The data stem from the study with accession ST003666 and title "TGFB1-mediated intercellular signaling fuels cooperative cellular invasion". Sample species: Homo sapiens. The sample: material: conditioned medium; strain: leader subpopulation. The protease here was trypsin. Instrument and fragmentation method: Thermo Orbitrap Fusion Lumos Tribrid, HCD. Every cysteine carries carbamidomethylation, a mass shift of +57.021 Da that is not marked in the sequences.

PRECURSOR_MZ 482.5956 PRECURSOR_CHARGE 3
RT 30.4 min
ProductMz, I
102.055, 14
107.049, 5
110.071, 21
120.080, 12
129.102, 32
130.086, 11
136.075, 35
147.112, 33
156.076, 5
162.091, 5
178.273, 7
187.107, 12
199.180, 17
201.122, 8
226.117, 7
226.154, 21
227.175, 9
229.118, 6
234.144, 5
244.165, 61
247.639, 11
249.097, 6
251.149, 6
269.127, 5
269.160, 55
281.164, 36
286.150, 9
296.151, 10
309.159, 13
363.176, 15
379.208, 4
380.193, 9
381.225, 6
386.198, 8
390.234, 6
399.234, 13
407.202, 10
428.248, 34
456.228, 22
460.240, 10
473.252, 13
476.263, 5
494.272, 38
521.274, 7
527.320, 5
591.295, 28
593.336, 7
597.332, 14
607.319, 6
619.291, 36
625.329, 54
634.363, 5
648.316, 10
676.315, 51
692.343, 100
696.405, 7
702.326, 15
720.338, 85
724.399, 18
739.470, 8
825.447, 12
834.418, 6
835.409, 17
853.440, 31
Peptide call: ERLPEVEVPQHL - 99%
Calculated monoisotopic mass: 1444.7674 Da; Intensity explained: 30%; Backbone bonds with an ion: 7 of 11; Taxon: Homo sapiens; Precursor neutral mass: 1444.765 Da; Residues the ladder does not order: E1-R2, P4-E5, P9-Q10, H11-L12
Fragment ions: 102.055: a1 | 110.071: immonium H | 247.639: y4++ | 251.149: y2-H2O | 269.127: b2-NH3 | 269.160: y2 | 286.150: b2 | 363.176: internal PQH | 379.208: y3-H2O | 380.193: y3-NH3 | 381.225: b3-H2O | 399.234: b3 | 476.263: y4-H2O | 494.272: y4 | 593.336: y5 | 597.332: a5 | 607.319: b5-H2O | 625.329: b5 | 696.405: a6 | 724.399: b6 | 825.447: a7 | 853.440: b7